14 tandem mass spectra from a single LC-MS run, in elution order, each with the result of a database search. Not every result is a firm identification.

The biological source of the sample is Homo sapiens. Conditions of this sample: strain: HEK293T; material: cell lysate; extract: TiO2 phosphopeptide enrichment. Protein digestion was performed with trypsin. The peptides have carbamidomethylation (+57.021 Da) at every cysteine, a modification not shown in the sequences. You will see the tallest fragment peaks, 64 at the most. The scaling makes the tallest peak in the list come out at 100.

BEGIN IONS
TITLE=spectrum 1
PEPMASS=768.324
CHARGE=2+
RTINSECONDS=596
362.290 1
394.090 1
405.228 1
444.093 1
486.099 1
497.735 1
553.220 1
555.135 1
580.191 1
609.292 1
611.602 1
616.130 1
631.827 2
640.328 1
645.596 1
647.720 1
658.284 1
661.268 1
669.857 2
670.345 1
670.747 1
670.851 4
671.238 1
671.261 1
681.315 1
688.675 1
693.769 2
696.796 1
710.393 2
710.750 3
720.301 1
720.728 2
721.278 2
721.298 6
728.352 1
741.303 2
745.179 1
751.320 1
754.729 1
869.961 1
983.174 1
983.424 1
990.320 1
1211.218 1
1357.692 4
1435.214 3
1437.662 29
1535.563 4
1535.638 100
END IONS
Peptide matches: {"RTS(ph)SSERVS(ph)PGGR": "speculative, 15%", "RTSS(ph)SERVS(ph)PGGR": "speculative, 15%", "RT(ph)SSSERVS(ph)PGGR": "speculative, 15%", "RTSSS(ph)ERVS(ph)PGGR": "speculative, 10%"}
Annotation under the best match: 553.220 (y5), 710.393 (y7-H3PO4), 983.424 (b8), 1535.638 (precursor)

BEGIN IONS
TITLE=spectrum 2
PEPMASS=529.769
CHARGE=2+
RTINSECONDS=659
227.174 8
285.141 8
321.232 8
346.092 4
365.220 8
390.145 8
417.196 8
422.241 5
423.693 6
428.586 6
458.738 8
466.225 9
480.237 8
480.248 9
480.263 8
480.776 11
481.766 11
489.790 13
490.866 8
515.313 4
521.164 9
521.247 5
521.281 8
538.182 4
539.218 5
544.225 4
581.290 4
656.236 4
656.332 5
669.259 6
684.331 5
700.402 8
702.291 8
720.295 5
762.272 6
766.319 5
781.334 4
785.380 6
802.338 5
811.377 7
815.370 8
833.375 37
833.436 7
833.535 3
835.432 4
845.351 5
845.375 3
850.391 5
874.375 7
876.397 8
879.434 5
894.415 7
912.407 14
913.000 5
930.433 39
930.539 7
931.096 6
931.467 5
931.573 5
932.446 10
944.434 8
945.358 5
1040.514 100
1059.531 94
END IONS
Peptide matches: {"KPLTY(ph)QTK": "firm, 98%"}
Calculated mass: 1057.5209 Da | Order not shown by the fragments: T4-Q6
Annotation: 321.232 (b3-H2O), 417.196 (y6^2), 480.776 (precursor-H3PO4^2), 521.247 (precursor-NH3^2), 702.291 (y5-H2O), 720.295 (y5), 811.377 (b6), 815.370 (y6-H2O), 833.375 (y6), 894.415 (b7-H2O), 912.407 (b7), 930.433 (y7)

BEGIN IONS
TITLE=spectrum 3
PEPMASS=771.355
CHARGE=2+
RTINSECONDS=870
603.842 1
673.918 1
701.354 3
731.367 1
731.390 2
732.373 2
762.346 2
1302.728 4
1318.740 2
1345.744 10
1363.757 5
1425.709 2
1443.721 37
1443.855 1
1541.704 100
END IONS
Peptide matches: {"RQS(ph)PS(ph)PSTRPIR": "speculative, 30%", "RQS(ph)PSPS(ph)TRPIR": "speculative, 10%", "RQS(ph)PSPST(ph)RPIR": "speculative, 5%", "RQSPS(ph)PS(ph)TRPIR": "speculative, 5%"}
Annotation under the best match: 762.346 (precursor-H2O^2), 1541.704 (precursor)

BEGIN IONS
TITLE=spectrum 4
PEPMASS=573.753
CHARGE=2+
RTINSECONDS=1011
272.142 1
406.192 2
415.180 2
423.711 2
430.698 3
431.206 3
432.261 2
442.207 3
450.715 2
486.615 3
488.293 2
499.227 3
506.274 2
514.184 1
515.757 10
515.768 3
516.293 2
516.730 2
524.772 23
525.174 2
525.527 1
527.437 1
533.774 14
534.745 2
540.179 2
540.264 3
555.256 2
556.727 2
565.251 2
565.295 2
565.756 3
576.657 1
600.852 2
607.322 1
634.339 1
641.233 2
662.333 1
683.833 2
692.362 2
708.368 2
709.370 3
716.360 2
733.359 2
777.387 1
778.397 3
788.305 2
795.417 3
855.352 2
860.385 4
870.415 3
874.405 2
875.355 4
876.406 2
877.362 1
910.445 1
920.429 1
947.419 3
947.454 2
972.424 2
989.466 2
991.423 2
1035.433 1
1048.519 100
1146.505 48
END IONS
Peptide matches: {"DRS(ph)TSGGKMK": "good, 85%", "DRST(ph)SGGKMK": "speculative, 5%"}
Calculated mass: 1145.4900 Da | Order not shown by the fragments: D1-R2, S5-K10
Annotation under the best match: 442.207 (b4-H3PO4), 524.772 (precursor-H3PO4^2), 540.179 (b4), 607.322 (y6), 708.368 (y7), 777.387 (y8-H3PO4), 875.355 (y8), 1146.505 (precursor)

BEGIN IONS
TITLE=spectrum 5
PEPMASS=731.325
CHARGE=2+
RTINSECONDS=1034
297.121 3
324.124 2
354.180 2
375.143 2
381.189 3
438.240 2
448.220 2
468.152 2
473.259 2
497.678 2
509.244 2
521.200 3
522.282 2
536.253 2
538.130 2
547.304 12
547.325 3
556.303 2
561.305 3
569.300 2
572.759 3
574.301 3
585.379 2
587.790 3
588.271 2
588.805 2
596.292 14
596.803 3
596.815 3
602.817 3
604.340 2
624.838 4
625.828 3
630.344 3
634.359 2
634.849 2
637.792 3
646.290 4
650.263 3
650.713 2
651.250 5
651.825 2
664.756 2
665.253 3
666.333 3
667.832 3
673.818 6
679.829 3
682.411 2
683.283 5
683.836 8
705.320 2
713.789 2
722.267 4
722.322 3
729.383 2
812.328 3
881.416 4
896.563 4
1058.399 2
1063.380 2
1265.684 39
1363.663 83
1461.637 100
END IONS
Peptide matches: {"TAS(ph)QLS(ph)ENKPVK": "fair, 75%", "T(ph)ASQLS(ph)ENKPVK": "speculative, 15%"}
Annotation under the best match: 468.152 (b4), 585.379 (y5), 596.292 (y10-H3PO4^2), 650.263 (b6-H3PO4), 722.322 (precursor-H2O^2), 881.416 (y7), 1461.637 (precursor)

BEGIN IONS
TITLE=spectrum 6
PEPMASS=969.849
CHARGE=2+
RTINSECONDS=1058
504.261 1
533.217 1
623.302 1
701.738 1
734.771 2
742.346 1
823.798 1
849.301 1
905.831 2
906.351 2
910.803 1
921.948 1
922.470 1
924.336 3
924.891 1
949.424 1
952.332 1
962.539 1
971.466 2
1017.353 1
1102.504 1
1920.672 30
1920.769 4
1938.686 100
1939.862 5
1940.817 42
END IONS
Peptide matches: {"EYINECDS(ph)DYHEER": "tentative, 45%", "EYINECDSDY(ph)HEER": "speculative, 15%"}
Annotation under the best match: 823.798 (y12^2), 924.336 (b7), 1938.686 (precursor)

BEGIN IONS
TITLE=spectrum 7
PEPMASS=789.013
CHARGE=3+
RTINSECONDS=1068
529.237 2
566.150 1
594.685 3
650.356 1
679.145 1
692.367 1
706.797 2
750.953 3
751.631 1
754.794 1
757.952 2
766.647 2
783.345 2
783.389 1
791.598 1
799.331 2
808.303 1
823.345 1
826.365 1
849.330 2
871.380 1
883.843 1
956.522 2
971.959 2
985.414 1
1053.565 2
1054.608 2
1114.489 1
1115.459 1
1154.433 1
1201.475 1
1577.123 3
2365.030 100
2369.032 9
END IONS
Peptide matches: {"HT(ph)SCSSAGNDSKPVQEAPSVAR": "speculative, 35%", "HTS(ph)CSSAGNDSKPVQEAPSVAR": "speculative, 25%", "HTSCS(ph)SAGNDSKPVQEAPSVAR": "speculative, 15%", "HTSCSS(ph)AGNDSKPVQEAPSVAR": "speculative, 15%"}
Annotation under the best match: 566.150 (b4), 692.367 (y13^2), 754.794 (b14^2), 783.345 (precursor-NH3^3), 956.522 (y9), 971.959 (y19-NH3^2), 1053.565 (y10), 1114.489 (y21^2), 2365.030 (precursor)

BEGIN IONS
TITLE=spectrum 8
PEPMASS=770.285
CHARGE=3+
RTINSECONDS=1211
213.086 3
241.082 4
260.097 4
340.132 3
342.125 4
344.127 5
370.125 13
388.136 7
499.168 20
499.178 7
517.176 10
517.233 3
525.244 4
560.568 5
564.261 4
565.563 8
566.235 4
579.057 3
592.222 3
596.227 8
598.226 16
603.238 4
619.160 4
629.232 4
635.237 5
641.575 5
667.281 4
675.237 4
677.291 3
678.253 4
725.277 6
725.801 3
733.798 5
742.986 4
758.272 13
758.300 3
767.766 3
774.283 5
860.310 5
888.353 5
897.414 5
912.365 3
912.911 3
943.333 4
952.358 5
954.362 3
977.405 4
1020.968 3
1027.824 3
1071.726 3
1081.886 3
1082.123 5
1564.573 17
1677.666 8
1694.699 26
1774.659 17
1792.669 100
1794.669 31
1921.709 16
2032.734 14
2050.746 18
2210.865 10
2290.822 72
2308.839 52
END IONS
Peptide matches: {"EEEEPMDT(ph)SSVTHT(ph)EHYK": "speculative, 15%", "EEEEPMDT(ph)SSVT(ph)HTEHYK": "speculative, 15%", "EEEEPMDTSS(ph)VTHT(ph)EHYK": "speculative, 10%", "EEEEPMDTSS(ph)VT(ph)HTEHYK": "speculative, 10%"}
Annotation under the best match: 241.082 (b2-H2O), 344.127 (int PMD), 370.125 (b3-H2O), 388.136 (b3), 499.168 (b4-H2O), 517.176 (b4), 596.227 (b5-H2O), 725.277 (y11^2), 733.798 (y12-H3PO4^2), 774.283 (y12-NH3^2), 897.414 (y7-H3PO4), 912.365 (y15-H3PO4^2), 943.333 (b8-H3PO4), 952.358 (y15-H2O^2), 1564.573 (y12), 1694.699 (y14-H3PO4), 1774.659 (y14-H2O), 1792.669 (y14), 1921.709 (y15), 2032.734 (y16-H2O), 2050.746 (y16), 2308.839 (precursor)

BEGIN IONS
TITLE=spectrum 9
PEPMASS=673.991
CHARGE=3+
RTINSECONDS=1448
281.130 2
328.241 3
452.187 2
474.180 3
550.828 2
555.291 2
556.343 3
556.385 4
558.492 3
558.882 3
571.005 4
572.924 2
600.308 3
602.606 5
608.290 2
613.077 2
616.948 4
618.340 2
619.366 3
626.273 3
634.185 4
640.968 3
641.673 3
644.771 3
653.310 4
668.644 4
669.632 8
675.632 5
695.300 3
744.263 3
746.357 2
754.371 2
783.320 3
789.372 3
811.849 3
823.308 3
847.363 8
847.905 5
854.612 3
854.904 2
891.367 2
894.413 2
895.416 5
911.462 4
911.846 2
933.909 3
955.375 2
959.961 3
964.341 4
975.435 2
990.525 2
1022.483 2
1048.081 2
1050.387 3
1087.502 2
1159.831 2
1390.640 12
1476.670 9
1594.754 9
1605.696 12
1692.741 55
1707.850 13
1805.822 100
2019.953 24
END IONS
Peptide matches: {"TLLSESSSQSSKS(ph)PSLSSK": "fair, 65%", "TLLSESSSQSS(ph)KSPSLSSK": "speculative, 10%", "TLLSESSSQS(ph)SKSPSLSSK": "speculative, 10%"}
Annotation under the best match: 608.290 (y11^2), 618.340 (y6), 754.371 (y15-H3PO4^2), 894.413 (y17-H2O^2), 895.416 (y8-H2O), 959.961 (y18^2), 1087.502 (y10), 1476.670 (y14), 1594.754 (y16-H3PO4), 1605.696 (y15), 1692.741 (y16), 1707.850 (y17-H3PO4), 1805.822 (y17), 2019.953 (precursor)

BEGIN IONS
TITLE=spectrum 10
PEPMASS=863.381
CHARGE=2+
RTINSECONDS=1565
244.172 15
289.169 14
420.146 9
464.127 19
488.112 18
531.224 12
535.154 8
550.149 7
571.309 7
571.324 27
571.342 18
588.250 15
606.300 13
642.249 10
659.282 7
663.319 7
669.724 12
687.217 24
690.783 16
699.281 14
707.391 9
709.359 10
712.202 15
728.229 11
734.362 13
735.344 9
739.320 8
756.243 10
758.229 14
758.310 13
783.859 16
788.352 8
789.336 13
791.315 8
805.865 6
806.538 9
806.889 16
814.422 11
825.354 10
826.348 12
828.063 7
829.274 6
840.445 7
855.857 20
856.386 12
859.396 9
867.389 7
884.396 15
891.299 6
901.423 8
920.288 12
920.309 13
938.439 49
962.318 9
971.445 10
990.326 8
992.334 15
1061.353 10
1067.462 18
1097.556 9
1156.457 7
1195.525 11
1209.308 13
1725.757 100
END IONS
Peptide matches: {"CLQEGAEISS(ph)PAVER": "good, 95%", "CLQEGAEIS(ph)SPAVER": "speculative, 5%"}
Calculated mass: 1724.7441 Da | Order not shown by the fragments: C1-E4, S9-S10, P11-R15
Annotation under the best match: 531.224 (b4), 571.324 (y5), 588.250 (b5), 642.249 (b6-NH3), 659.282 (b6), 734.362 (y14-H3PO4^2), 825.354 (y7), 840.445 (y8-H3PO4), 884.396 (b8-NH3), 901.423 (b8), 938.439 (y8), 1067.462 (y9), 1097.556 (y11-H3PO4), 1195.525 (y11), 1725.757 (precursor)

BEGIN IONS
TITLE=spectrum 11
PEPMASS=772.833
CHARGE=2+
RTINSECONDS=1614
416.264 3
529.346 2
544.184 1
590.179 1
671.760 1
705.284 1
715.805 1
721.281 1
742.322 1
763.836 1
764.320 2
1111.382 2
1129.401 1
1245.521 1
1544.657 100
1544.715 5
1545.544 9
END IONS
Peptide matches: {"GKDY(ph)Y(ph)QTLGLAR": "good, 85%"}
Calculated mass: 1543.6473 Da | Order not shown by the fragments: G1-Y4, Y5-T7, G9-R12
Annotation: 416.264 (y4), 529.346 (y5), 544.184 (b4), 671.760 (y10-NH3^2), 763.836 (precursor-H2O^2), 764.320 (precursor-NH3^2), 1111.382 (b8-H2O), 1129.401 (b8), 1544.657 (precursor)

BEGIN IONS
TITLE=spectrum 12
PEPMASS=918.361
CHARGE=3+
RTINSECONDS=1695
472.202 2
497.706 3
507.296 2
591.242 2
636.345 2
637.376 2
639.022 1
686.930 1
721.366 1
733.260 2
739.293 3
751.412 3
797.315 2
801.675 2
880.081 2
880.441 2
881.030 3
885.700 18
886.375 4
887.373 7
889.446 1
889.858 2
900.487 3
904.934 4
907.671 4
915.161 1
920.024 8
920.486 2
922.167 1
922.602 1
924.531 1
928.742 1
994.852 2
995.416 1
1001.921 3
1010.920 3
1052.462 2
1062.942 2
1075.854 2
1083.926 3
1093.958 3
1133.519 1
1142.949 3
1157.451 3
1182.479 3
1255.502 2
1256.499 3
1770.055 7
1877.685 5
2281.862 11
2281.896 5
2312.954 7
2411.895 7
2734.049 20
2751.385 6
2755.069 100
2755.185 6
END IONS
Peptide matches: {"ENVEYIEREES(ph)DGEY(ph)DEFGRK": "good, 85%", "ENVEY(ph)IEREESDGEY(ph)DEFGRK": "speculative, 5%"}
Calculated mass: 2752.0579 Da | Order not shown by the fragments: E1-N2, V3-E4, Y5-E14, Y15-D16, F18-K21
Annotation under the best match: 472.202 (b4), 497.706 (y7^2), 507.296 (y4), 636.345 (y5), 885.700 (precursor-H3PO4^3), 889.858 (y14-H3PO4^2), 994.852 (y15-NH3^2), 1010.920 (y16-H3PO4^2), 1255.502 (y19^2), 2281.862 (y17), 2312.954 (y18-H3PO4)

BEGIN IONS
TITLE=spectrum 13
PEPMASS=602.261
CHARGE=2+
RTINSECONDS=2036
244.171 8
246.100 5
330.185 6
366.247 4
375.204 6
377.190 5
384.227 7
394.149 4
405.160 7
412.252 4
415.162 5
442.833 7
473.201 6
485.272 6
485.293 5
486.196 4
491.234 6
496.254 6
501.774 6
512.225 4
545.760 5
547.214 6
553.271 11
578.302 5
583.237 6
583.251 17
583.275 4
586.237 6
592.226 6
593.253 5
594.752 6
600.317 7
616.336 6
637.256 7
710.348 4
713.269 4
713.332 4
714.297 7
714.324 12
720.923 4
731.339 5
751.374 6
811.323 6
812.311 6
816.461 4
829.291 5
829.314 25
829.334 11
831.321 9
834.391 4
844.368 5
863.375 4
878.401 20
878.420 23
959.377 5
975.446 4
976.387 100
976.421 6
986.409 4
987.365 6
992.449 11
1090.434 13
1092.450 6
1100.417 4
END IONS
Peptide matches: {"LNFDMTAS(ph)PK": "good, 95%"}
Calculated mass: 1202.5043 Da | Order not shown by the fragments: T6-K10
Annotation: 375.204 (b3), 384.227 (y4-H3PO4), 415.162 (y7^2), 473.201 (b4-NH3), 485.272 (y5-H3PO4), 553.271 (precursor-H3PO4^2), 583.251 (y5), 593.253 (precursor-H2O^2), 714.297 (y6), 731.339 (y7-H3PO4), 829.314 (y7), 878.401 (y8-H3PO4), 976.387 (y8), 992.449 (y9-H3PO4), 1090.434 (y9)

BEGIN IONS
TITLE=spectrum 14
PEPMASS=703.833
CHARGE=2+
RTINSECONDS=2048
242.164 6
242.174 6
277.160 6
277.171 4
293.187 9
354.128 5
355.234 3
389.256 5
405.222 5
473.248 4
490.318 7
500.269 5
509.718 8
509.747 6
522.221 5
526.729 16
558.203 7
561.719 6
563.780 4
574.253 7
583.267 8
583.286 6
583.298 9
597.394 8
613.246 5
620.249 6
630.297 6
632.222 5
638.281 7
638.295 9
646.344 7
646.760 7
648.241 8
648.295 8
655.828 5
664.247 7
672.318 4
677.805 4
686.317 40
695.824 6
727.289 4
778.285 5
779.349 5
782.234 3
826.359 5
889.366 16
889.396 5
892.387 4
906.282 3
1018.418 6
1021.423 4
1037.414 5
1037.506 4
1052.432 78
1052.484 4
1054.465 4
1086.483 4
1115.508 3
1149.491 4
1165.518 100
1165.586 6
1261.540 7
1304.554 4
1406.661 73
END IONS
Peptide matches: {"LQIYY(ph)QELEK": "firm, 99%"}
Calculated mass: 1405.6530 Da | Order not shown by the fragments: L1-Q2, L8-K10
Annotation: 355.234 (b3), 500.269 (y4-H2O), 526.729 (y7^2), 574.253 (y8-H2O^2), 583.267 (y8^2), 638.281 (y9-H2O^2), 646.344 (y5), 648.241 (int QIYY(ph)), 889.366 (y6), 889.396 (b6), 1018.418 (b7), 1052.432 (y7), 1165.518 (y8), 1406.661 (precursor)